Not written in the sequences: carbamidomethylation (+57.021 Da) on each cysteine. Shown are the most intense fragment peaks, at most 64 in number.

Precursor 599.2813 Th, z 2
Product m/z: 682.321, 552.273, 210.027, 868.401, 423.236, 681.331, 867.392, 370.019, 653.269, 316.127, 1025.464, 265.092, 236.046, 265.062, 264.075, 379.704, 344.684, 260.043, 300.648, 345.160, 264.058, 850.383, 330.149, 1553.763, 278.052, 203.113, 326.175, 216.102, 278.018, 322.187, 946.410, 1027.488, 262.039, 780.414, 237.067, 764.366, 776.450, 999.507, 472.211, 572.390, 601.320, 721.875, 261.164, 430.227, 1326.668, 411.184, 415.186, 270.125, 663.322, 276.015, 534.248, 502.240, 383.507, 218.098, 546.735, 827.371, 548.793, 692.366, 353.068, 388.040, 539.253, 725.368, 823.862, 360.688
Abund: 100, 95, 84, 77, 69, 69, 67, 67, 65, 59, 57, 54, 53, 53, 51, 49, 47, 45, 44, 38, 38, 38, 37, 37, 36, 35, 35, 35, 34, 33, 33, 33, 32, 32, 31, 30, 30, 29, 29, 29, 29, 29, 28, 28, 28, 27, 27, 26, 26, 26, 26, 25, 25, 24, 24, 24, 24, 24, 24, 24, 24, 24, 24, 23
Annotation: 322.19 = y2 +FR, 423.24 = y3 +T, 552.27 = y4 +E, 681.33 = y5 +E, 867.39 = y6 +W, 1025.46 = y8 +GT, 663.32 = y5-H2O, 850.38 = y6-NH3
Sequence: ATGTWEETFR, 0.99
Modified residues: none; Molecular formula: C53H76N14O18; Theoretical neutral mass: 1196.5462 Da; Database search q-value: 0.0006; From protein: Long-chain-fatty-acid--CoA ligase 2 (FAA2, P39518); Residues: 120-129

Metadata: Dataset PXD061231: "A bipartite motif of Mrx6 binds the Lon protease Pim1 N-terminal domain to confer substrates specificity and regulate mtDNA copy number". Taxon: Saccharomyces cerevisiae. Conditions of this sample: material: mitochondria. Digestion protease: trypsin. The peptides were measured on impact II. These are deconvoluted peaks, so an ion of higher charge, the precursor included, can appear at its 1+ m/z.